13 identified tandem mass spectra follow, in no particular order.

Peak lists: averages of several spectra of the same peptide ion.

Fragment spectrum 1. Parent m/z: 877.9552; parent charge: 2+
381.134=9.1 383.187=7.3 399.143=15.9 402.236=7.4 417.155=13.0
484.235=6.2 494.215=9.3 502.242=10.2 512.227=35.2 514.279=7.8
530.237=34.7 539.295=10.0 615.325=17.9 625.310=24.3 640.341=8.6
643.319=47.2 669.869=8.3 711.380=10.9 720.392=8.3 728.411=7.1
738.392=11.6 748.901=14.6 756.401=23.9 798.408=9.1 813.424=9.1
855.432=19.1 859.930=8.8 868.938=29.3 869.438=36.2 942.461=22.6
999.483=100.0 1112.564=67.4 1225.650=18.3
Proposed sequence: EEGTLIIGSGSATHNLR (prob. 99%)
PTMs: none
Formula: C73H123N23O27
Monoisotopic mass: 1753.8959 Da
Fragment ions: y3 (402.24) | y4 (539.30) | y5 (640.34) | y6 (711.38) | y7 (798.41) | y8 (855.43) | y9 (942.46) | y10 (999.48) | y11 (1112.56) | y12 (1225.65) | y13++ (669.87) | y14++ (720.39) | y15++ (748.90) | b4 (417.16) | b5 (530.24) | b6 (643.32) | b7 (756.40) | b8 (813.42) | b4-H2O (399.14) | b5-H2O (512.23) | b6-H2O (625.31) | b7-H2O (738.39) | a5 (502.24) | a6 (615.33) | a7 (728.41) | p-H2O++ (868.94) | p-H2O++ isotope (869.44)

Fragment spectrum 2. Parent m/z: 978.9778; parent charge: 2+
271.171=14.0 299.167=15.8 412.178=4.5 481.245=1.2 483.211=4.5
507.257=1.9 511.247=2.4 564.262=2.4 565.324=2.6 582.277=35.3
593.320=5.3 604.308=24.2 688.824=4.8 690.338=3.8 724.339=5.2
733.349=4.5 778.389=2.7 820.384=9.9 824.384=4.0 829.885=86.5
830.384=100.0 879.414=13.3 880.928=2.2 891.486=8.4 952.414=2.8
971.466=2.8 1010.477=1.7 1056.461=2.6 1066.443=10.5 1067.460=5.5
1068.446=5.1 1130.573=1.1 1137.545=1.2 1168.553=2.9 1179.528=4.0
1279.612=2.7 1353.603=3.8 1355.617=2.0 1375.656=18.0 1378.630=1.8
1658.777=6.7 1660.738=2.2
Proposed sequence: GAAVPDAPVIDMSEPGFGAR (prob. 99%)
PTMs: none
Formula: C85H133N23O28S
Monoisotopic mass: 1955.9411 Da
Fragment ions: y5 (507.26) | y6 (604.31) | y7 (733.35) | y8 (820.38) | y10 (1066.44) | y11 (1179.53) | y13 (1375.66) | y16 (1658.78) | y16++ (829.89) | y17++ (879.41) | b4 (299.17) | b6 (511.25) | b7 (582.28) | b9 (778.39) | b10 (891.49) | b12 (1137.55) | b14 (1353.60) | b7-H2O (564.26) | a4 (271.17) | PDAPVI internal (593.32) | y16++ isotope (830.38) | y10 isotope (1067.46) | y10 2nd isotope (1068.45)

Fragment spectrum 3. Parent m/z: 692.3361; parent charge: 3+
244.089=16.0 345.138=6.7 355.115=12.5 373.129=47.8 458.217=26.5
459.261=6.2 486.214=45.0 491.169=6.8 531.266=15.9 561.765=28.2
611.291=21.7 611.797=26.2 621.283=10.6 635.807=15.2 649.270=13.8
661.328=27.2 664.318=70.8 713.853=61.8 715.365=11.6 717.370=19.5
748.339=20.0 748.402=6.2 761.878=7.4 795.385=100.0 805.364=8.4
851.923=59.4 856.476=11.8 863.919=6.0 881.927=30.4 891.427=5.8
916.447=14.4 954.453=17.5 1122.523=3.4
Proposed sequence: GGEEIYVGPLGMHSC(+57.02)ELVK (prob. 90%)
PTMs: carbamidomethylation on C15
Formula: C90H143N23O29S2
Monoisotopic mass: 2073.9863 Da
Fragment ions: y11++ (635.81) | y12++ (664.32) | y13++ (713.85) | y14++ (795.39) | y15++ (851.92) | y16++ (916.45) | y16+++ (611.29) | b3 (244.09) | b4 (373.13) | b5 (486.21) | b6 (649.27) | b7 (748.34) | b8 (805.36) | b4-H2O (355.12) | a4 (345.14) | a5 (458.22) | a6 (621.28)

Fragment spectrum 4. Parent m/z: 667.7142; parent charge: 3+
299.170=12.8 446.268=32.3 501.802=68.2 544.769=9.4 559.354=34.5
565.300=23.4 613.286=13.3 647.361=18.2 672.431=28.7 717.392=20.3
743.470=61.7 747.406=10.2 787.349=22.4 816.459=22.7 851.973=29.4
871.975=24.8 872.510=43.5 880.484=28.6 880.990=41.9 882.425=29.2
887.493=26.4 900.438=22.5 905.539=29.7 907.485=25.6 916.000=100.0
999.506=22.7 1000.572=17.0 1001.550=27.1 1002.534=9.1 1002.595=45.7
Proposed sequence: GLAGPLHGLANQEALLWLK (prob. 99%)
PTMs: none
Formula: C93H149N25O24
Monoisotopic mass: 2000.1207 Da
Fragment ions: y3 (446.27) | y4 (559.35) | y5 (672.43) | y6 (743.47) | y7 (872.51) | y8 (1000.57) | y15++ (851.97) | y16++ (880.48) | y17++ (916.00) | b4 (299.17) | b9 (816.46) | b10 (887.49) | b11 (1001.55) | b12++ (565.30) | y16-NH3++ (871.98) | y17-NH3++ (907.49) | y16++ isotope (880.99)

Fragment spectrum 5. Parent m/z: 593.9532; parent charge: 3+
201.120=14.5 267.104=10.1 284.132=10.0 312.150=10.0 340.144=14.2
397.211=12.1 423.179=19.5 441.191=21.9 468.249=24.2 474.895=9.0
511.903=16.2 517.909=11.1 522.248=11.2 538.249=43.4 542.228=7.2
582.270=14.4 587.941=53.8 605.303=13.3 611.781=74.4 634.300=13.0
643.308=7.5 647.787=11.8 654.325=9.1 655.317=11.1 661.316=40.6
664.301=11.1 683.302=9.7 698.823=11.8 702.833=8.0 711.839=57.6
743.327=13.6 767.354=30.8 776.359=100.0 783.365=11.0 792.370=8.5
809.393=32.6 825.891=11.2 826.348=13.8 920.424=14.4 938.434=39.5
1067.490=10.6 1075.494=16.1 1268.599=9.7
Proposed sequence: EVETVFHEFGHALQH (prob. 99%)
PTMs: none
Formula: C81H114N22O24
Monoisotopic mass: 1778.8376 Da
Fragment ions: y2 (284.13) | y3 (397.21) | y4 (468.25) | y5 (605.30) | y7 (809.39) | y8 (938.43) | y9 (1075.49) | y9++ (538.25) | y10++ (611.78) | y11++ (661.32) | y12++ (711.84) | y12+++ (474.90) | y13++ (776.36) | y13+++ (517.91) | y14++ (825.89) | y2-NH3 (267.10) | y7-NH3 (792.37) | y8-H2O (920.42) | y12-H2O++ (702.83) | y13-H2O++ (767.35) | b3-H2O (340.14) | b4-H2O (441.19) | b11-H2O++ (647.79) | b12-H2O++ (683.30) | a2 (201.12) | p-H2O+++ (587.94)

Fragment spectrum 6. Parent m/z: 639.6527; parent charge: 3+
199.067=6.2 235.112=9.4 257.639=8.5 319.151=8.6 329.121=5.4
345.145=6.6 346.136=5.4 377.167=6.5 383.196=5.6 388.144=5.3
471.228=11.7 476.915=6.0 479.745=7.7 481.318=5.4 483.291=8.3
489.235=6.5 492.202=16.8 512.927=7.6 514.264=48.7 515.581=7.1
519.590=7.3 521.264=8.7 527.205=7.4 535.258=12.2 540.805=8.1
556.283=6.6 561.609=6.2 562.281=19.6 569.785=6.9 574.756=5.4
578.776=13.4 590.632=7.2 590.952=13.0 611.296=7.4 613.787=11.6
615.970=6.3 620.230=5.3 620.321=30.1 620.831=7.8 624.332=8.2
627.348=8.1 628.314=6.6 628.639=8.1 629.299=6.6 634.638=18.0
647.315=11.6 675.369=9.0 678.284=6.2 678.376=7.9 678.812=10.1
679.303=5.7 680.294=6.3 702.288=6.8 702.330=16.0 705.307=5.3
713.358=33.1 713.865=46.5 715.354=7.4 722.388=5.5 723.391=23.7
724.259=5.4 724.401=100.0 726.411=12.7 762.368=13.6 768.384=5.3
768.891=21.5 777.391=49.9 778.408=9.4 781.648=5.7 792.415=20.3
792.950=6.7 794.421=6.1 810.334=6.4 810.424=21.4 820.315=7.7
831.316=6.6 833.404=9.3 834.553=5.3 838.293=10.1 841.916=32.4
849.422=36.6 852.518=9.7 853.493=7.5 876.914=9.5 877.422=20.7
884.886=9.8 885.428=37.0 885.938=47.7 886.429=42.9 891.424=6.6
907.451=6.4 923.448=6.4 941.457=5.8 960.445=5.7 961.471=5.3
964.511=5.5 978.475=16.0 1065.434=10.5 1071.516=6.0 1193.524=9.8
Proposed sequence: FSEQWC(+57.02)NLKPLPGANR (prob. 99%)
PTMs: carbamidomethylation on C6
Formula: C85H129N25O24S
Monoisotopic mass: 1915.9363 Da
Fragment ions: y5 (514.26) | y5++ (257.64) | y6 (627.35) | y7 (724.40) | y9++ (483.29) | y11++ (620.32) | y12++ (713.36) | y13++ (777.39) | y14++ (841.92) | y14+++ (561.61) | y15++ (885.43) | b4 (492.20) | b5 (678.28) | b6 (838.29) | b8 (1065.43) | b9 (1193.52) | b11++ (702.33) | y13-NH3++ (768.89) | y14-NH3++ (833.40) | y15-NH3++ (876.91) | b3-H2O (346.14) | y11++ isotope (620.83) | y12++ isotope (713.87) | y15++ isotope (885.94) | y15++ 2nd isotope (886.43)

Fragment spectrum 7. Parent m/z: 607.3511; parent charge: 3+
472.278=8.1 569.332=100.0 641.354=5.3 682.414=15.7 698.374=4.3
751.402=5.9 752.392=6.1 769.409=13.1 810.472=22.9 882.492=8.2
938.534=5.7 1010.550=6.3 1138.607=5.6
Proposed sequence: GLLGQTAGALQQLPSPIR (prob. 90%)
PTMs: none
Formula: C80H138N24O24
Monoisotopic mass: 1819.0316 Da
Fragment ions: y4 (472.28) | y5 (569.33) | y6 (682.41) | y7 (810.47) | y8 (938.53) | b7 (641.35) | b8 (698.37) | b9 (769.41) | b10 (882.49) | b11 (1010.55) | b12 (1138.61) | b9-H2O (751.40)

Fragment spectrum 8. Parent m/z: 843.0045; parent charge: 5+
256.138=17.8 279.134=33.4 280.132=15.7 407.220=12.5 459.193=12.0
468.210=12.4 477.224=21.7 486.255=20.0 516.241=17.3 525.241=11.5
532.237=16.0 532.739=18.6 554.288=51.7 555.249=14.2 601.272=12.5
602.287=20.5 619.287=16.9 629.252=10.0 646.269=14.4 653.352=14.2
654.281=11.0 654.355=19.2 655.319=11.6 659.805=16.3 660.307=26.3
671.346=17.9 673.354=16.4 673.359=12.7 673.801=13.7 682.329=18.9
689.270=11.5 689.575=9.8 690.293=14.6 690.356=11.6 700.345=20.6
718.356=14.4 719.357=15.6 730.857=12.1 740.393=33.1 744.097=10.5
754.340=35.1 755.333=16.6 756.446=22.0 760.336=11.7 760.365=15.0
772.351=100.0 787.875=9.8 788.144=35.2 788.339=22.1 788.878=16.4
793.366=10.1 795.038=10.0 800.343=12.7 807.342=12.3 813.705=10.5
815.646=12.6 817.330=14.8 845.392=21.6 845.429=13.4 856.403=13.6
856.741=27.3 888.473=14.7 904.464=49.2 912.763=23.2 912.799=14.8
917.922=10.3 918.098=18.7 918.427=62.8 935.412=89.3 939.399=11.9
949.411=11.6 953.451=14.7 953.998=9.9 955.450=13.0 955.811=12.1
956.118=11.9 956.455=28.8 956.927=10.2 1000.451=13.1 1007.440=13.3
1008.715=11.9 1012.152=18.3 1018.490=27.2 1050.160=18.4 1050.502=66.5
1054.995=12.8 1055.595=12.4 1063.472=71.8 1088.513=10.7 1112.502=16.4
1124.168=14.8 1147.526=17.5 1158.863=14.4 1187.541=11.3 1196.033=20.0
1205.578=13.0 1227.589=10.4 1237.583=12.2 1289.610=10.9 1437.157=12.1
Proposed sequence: FVEHSTAYQPWIWNTGNHEIEYRPDLGETSVFKPY (prob. 90%)
PTMs: none
Formula: C196H272N48O57
Monoisotopic mass: 4209.9861 Da
Fragment ions: y2 (279.13) | y3 (407.22) | y4 (554.29) | y5 (653.35) | y6 (740.39) | y19++ (1147.53) | y23+++ (918.10) | y26+++ (1050.16) | b7 (772.35) | b8 (935.41) | b8++ (468.21) | b9 (1063.47) | b9++ (532.24) | b11++ (673.80) | b28+++ (1124.17) | y8-NH3 (953.45) | y8-NH3++ (477.22) | y11-H2O (1237.58) | y11-H2O++ (619.29) | b7-H2O (754.34) | b8-H2O++ (459.19) | b17-H2O++ (1007.44) | b9++ isotope (532.74) | b7-H2O isotope (755.33) | y26+++ isotope (1050.50)

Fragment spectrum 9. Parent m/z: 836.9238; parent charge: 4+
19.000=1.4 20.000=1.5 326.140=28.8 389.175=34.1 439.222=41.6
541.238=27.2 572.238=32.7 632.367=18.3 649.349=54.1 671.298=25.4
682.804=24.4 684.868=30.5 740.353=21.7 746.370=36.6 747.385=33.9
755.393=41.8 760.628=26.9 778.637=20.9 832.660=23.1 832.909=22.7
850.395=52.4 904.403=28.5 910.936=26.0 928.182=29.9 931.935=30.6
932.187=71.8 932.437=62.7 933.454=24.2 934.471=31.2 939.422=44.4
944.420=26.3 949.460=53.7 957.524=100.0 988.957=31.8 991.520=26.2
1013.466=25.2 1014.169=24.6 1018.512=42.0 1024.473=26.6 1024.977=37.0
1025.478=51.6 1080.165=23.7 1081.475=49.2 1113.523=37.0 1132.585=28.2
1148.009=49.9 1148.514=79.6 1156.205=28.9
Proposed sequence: FSAHEVLC(+57.02)HPWIVDDAVAPDKPIDSAVLSR (prob. 90%)
PTMs: carbamidomethylation on C8
Formula: C150H230N40O45S
Monoisotopic mass: 3343.6659 Da
Fragment ions: y6 (632.37) | y7 (747.39) | y9 (957.52) | y12++ (649.35) | y13++ (684.87) | y18++ (934.47) | y21++ (1132.59) | y21+++ (755.39) | y27++++ (760.63) | b5 (572.24) | b8 (944.42) | b9 (1081.48) | b9++ (541.24) | b11++ (682.80) | b16++ (939.42) | b17++ (988.96) | b18++ (1024.47) | p-NH3++++ (832.66) | p-NH3++++ isotope (832.91) | b18++ isotope (1024.98) | b18++ 2nd isotope (1025.48)

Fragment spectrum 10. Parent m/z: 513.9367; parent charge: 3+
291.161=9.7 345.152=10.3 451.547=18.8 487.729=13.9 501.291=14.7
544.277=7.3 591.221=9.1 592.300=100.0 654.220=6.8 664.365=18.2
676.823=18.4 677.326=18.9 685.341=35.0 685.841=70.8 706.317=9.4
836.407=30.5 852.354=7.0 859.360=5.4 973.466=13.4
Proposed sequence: GLWPLHGDYPLGSK (prob. 99%)
PTMs: none
Formula: C73H106N18O19
Monoisotopic mass: 1538.7882 Da
Fragment ions: y3 (291.16) | y5 (501.29) | y6 (664.37) | y8 (836.41) | y9 (973.47) | y11++ (592.30) | y12++ (685.34) | y12-NH3++ (676.82) | y12-NH3++ isotope (677.33)

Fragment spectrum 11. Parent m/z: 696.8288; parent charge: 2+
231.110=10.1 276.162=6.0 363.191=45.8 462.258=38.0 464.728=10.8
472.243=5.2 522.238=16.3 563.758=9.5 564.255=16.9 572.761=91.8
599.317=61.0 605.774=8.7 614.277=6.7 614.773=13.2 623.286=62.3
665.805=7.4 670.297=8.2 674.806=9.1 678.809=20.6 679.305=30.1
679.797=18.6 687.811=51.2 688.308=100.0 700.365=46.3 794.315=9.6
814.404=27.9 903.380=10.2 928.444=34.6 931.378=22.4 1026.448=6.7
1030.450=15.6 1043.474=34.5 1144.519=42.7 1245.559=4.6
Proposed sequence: FTTDNNTHVSTR (prob. 99%)
PTMs: none
Formula: C57H89N19O22
Monoisotopic mass: 1391.6430 Da
Fragment ions: y2 (276.16) | y3 (363.19) | y4 (462.26) | y5 (599.32) | y6 (700.37) | y7 (814.40) | y8 (928.44) | y8++ (464.73) | y9 (1043.47) | y9++ (522.24) | y10 (1144.52) | y10++ (572.76) | y11 (1245.56) | y11++ (623.29) | b7 (794.32) | b8 (931.38) | b9 (1030.45) | y9-NH3 (1026.45) | y10-H2O++ (563.76) | y10-NH3++ (564.26) | y11-H2O++ (614.28) | y11-NH3++ (614.77) | b2-H2O (231.11) | a8 (903.38) | p-H2O++ (687.81) | p-NH3++ (688.31)

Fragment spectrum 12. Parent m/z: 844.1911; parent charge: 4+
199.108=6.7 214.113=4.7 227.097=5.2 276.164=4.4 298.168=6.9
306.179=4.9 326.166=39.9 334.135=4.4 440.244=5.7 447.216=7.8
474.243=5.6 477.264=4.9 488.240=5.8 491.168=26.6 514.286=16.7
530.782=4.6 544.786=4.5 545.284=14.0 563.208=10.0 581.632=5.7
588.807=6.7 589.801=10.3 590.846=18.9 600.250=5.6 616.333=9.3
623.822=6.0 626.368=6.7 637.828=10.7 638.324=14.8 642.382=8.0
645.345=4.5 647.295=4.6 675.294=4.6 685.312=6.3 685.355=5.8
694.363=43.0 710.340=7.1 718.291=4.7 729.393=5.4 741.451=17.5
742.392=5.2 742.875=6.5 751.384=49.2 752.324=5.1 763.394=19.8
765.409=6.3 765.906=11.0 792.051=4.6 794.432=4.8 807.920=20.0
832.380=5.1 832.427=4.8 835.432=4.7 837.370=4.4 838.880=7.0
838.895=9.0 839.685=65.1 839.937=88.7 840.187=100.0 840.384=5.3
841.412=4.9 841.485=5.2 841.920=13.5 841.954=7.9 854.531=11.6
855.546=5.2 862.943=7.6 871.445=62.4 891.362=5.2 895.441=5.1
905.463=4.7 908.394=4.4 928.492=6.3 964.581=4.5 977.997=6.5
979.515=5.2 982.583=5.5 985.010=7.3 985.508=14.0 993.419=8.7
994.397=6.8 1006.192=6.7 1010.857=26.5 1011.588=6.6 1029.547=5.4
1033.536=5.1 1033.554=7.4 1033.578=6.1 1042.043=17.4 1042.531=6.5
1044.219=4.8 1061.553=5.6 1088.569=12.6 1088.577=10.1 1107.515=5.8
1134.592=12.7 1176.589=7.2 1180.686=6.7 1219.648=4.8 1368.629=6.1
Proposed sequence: EDVPTAVSHGLWLNIPDYDAPTQLVKPLER (prob. 90%)
PTMs: none
Formula: C153H237N39O47
Monoisotopic mass: 3372.7354 Da
Fragment ions: y4 (514.29) | y5 (642.38) | y6 (741.45) | y7 (854.53) | y8 (982.58) | y10 (1180.69) | y10++ (590.85) | y11++ (626.37) | y13++ (765.41) | y15++ (871.45) | y17++ (985.01) | y19++ (1134.59) | y20+++ (794.43) | y21++ (1219.65) | y27+++ (1010.86) | y8-H2O (964.58) | y15-NH3++ (862.94) | p-H2O++++ (839.69) | PT internal (199.11) | VPT internal (298.17) | IPD internal (326.17) | PTQL internal (440.24) | PDYD internal (491.17) | y13++ isotope (765.91) | p-H2O++++ isotope (839.94) | p-H2O++++ 2nd isotope (840.19) | y7 isotope (855.55) | y17++ isotope (985.51)

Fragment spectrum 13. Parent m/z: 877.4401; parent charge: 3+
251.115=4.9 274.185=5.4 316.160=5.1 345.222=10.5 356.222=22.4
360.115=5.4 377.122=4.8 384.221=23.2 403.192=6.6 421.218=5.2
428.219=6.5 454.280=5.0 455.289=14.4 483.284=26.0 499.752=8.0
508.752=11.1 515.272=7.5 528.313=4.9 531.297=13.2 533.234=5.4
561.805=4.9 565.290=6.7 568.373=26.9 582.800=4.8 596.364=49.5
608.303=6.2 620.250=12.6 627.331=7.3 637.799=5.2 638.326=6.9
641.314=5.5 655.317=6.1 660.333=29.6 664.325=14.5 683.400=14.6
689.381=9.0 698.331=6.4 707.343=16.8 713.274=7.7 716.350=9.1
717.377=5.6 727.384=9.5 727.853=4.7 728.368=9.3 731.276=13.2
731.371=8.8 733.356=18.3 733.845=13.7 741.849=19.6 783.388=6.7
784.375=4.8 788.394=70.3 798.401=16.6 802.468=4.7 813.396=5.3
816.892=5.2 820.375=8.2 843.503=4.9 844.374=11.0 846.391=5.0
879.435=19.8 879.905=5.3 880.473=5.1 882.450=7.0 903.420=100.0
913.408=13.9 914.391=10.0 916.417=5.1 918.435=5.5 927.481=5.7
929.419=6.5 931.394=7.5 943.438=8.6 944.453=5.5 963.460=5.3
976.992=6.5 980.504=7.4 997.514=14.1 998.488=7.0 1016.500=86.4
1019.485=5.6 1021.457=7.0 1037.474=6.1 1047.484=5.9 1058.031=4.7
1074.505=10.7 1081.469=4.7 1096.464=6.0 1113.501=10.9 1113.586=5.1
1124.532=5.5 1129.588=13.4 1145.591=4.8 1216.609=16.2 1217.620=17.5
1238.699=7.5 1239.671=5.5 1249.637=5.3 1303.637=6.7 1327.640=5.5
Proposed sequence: GGVGLVLSDQ(+0.98)ASGGQSSLLDGAEWAVR (prob. 90%); or GGVGLVLSDQASGGQ(+0.98)SSLLDGAEWAVR (prob. 5%)
Same sequence; the site is what is uncertain.
PTMs: deamidation on Q10
Formula: C112H180N32O41
Monoisotopic mass: 2629.2984 Da
Fragment ions, assuming the first: y2 (274.19) | y3 (345.22) | y4 (531.30) | y5 (660.33) | y6 (731.37) | y7 (788.39) | y8 (903.42) | y9 (1016.50) | y9++ (508.75) | y10 (1129.59) | y10++ (565.29) | y11 (1216.61) | y12 (1303.64) | y13++ (716.35) | y16++ (816.89) | y21++ (1074.51) | b5 (384.22) | b6 (483.28) | b7 (596.36) | b8 (683.40) | b9 (798.40) | b10 (927.48) | b11 (998.49) | b15 (1327.64) | y9-H2O++ (499.75) | y13-H2O++ (707.34) | y25-H2O++ (1249.64) | b11-H2O (980.50) | b13-H2O (1124.53) | a5 (356.22) | a6 (455.29) | a7 (568.37) | y11 isotope (1217.62)

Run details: Sampled organism(s): Zea mays. Tandem mass spectra were obtained by CID.